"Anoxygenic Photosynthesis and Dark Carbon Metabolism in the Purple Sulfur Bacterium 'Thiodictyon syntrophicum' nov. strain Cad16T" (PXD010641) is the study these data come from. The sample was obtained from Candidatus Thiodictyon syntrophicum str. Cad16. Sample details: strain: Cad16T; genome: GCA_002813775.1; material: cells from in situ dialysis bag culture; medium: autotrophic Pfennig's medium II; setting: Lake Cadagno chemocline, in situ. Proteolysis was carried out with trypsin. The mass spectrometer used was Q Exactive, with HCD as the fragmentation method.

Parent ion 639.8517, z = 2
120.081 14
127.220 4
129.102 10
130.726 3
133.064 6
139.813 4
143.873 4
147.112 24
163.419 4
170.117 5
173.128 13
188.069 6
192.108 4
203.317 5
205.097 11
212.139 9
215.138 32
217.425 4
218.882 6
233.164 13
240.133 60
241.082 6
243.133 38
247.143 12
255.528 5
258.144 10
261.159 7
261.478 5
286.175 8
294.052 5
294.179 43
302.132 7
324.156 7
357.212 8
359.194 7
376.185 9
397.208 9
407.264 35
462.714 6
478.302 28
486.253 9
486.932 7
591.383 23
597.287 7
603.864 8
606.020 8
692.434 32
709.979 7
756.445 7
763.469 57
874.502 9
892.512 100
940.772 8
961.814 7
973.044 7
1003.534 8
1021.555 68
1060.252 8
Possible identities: {"GSLEEATLALFK": "very high, 99%"}
Formula: C58H95N13O19
Calculated mass: 1277.6867 Da
Matched intensity: 72%
Cleavages seen: 9 of 11
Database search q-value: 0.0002
From protein: ATP phosphoribosyltransferase (hisG, A0A2K8U7L2)
Location: 11-22
Protein's organism: Candidatus Thiodictyon
Observed mass: 1277.689 Da
Order not fixed by the main ion series: G1-L3
Fragment matches: 147.112 = y(1); 294.179 = y(2); 407.264 = y(3); 478.302 = y(4); 591.383 = y(5); 692.434 = y(6); 763.469 = y(7); 892.512 = y(8); 1021.555 = y(9); 258.144 = b(3); 129.102 = y(1)-H2O; 874.502 = y(8)-H2O; 1003.534 = y(9)-H2O; 240.133 = b(3)-H2O; 215.138 = int. TL; 233.164 = int. LF-CO; 243.133 = int. LE; 261.159 = int. LF; 286.175 = int. ATL; 302.132 = int. EAT; 357.212 = int. ATLA; 120.081 = Imm-F